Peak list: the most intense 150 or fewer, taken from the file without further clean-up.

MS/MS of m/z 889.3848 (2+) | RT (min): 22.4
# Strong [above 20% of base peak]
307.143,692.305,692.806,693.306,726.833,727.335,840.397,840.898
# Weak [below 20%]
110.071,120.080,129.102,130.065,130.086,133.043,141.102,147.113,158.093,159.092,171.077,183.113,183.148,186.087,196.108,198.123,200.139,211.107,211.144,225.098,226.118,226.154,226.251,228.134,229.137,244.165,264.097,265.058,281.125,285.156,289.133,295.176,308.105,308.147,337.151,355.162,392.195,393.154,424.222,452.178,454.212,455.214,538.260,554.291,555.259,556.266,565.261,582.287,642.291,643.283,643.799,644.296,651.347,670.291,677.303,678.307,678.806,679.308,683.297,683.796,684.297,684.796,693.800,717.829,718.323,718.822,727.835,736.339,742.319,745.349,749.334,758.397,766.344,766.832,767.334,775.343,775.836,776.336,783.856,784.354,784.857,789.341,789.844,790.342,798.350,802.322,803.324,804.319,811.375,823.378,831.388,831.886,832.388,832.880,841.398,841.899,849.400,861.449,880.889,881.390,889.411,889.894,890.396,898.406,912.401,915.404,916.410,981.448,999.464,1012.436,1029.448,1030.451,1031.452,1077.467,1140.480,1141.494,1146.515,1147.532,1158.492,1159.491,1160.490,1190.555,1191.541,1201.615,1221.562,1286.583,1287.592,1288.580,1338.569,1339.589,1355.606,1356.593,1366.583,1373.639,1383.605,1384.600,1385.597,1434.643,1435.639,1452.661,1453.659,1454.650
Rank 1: INPS[+79.9663]KENLC[+57.0215]STFC[+57.0215]K, 0.99
Mods: phosphorylation on S4, carbamidomethylation on C9 and carbamidomethylation on C13
Formula: C71H117N20O27PS2
Calculated monoisotopic mass: 1776.7576 Da
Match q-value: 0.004
Protein match: Alpha-S2-casein (CSN1S2, P02663)
Protein positions: 43-56
Neutral mass: 1776.755 Da
Peptide ends: one end was not made by the enzyme
Residues whose order the peaks leave open: I1-N2, P3-S4
Marked peaks:
120.080: imm F
129.102: y1-H2O+
130.086: y1-NH3+
133.043: imm C(cam)
147.113: y1+
200.139: a2+
211.107: b2-NH3+
228.134: b2+
229.137: b2+ isotope
265.058: PS[+79.9663] internal
289.133: y2-H2O+
307.143: y2+
308.105: FC[+57.0215] internal
308.147: y2+ isotope
393.154: PS[+79.9663]K internal
454.212: y3+
455.214: y3+ isotope
555.259: y4+
556.266: y4+ isotope
642.291: y5+
643.799: y10++
644.296: y10++ isotope
651.347: b6-H3PO4+
678.307: y11-H3PO4++
678.806: y11-H3PO4++ isotope
679.308: y11-H3PO4++ 2nd isotope
726.833: y12-H3PO4++
727.335: y12-H3PO4++ isotope
727.835: y12-H3PO4++ 2nd isotope
783.856: y13-H3PO4++
784.354: y13-H3PO4++ isotope
784.857: y13-H3PO4++ 2nd isotope
802.322: y6+
803.324: y6+ isotope
840.397: p-H3PO4++
840.898: p-H3PO4++ isotope
841.398: p-H3PO4++ 2nd isotope
841.899: p-H3PO4++ 3rd isotope
915.404: y7+
916.410: y7+ isotope
1029.448: y8+
1030.451: y8+ isotope
1031.452: y8+ 2nd isotope
1140.480: y9-H2O+
1158.492: y9+
1159.491: y9+ isotope
1160.490: y9+ 2nd isotope
1286.583: y10+
1287.592: y10+ isotope
1355.606: y11-H3PO4+
1373.639: b12-H3PO4+
1452.661: y12-H3PO4+
1453.659: y12-H3PO4+ isotope
1454.650: y12-H3PO4+ 2nd isotope

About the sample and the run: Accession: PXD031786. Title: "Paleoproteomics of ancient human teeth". The sample was prepared from Homo sapiens. Cleaved with trypsin. Spectra from Orbitrap Exploris 480.